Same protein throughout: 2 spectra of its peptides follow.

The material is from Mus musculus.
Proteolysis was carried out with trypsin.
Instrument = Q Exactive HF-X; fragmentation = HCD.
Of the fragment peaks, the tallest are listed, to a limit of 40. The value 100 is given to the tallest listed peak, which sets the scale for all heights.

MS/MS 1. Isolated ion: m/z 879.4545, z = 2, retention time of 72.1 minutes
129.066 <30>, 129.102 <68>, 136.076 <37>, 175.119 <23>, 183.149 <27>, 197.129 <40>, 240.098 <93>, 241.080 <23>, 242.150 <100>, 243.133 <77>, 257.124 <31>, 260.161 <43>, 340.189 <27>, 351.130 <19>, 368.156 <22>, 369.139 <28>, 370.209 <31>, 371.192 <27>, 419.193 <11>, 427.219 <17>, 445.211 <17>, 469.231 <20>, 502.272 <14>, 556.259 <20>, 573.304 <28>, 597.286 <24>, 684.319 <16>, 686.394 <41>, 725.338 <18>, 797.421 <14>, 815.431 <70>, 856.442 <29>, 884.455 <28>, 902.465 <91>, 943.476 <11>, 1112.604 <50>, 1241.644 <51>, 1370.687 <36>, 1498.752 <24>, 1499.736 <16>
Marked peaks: 260.16 [y2] | 856.44 [y7] | 943.48 [y8] | 502.27 [b4] | 573.30 [b5] | 686.39 [b6] | 815.43 [b7] | 902.47 [b8] | 1112.60 [b10] | 1241.64 [b11] | 1370.69 [b12] | 1498.75 [b13] | 242.15 [y2-H2O] | 243.13 [y2-NH3] | 370.21 [y3-H2O] | 371.19 [y3-NH3] | 797.42 [b7-H2O] | 884.46 [b8-H2O] | 257.12 [int. QQ] | 340.19 [int. PLE] | 427.22 [int. LESP] | 445.21 [int. LMEA] | 469.23 [int. PLEE] | 597.29 [int. PLEEQ]
Matches:
* KLMEALESPLEEQQI (99%)

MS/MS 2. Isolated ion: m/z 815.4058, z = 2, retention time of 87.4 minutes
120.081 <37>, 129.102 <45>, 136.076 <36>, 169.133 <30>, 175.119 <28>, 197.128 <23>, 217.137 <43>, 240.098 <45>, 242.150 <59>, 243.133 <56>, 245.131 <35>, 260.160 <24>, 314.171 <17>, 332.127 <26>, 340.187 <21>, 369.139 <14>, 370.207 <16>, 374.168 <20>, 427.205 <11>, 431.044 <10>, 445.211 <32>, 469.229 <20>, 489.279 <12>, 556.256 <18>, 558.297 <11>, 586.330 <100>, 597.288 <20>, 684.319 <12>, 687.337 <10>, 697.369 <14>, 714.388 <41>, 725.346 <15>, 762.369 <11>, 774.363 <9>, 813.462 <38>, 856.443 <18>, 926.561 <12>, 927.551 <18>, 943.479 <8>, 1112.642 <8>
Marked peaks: 260.16 [y2] | 856.44 [y7] | 943.48 [y8] | 245.13 [b2] | 374.17 [b3] | 445.21 [b4] | 558.30 [b5] | 687.34 [b6] | 774.36 [b7] | 242.15 [y2-H2O] | 243.13 [y2-NH3] | 370.21 [y3-H2O] | 427.21 [b4-H2O] | 217.14 [a2] | 314.17 [int. EAL] | 332.13 [int. MEA] | 340.19 [int. PLE] | 469.23 [int. PLEE] | 597.29 [int. PLEEQ] | 725.35 [int. PLEEQQ]
Matches:
* LMEALESPLEEQQI (99%)

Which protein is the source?
Chromosome alignment-maintaining phosphoprotein 1 (Champ1, Q8K327).

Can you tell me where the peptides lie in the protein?
KLMEALESPLEEQQI (788-802), LMEALESPLEEQQI (789-802).

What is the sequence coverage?
The covered part amounts to 15 of 802 residues (2%).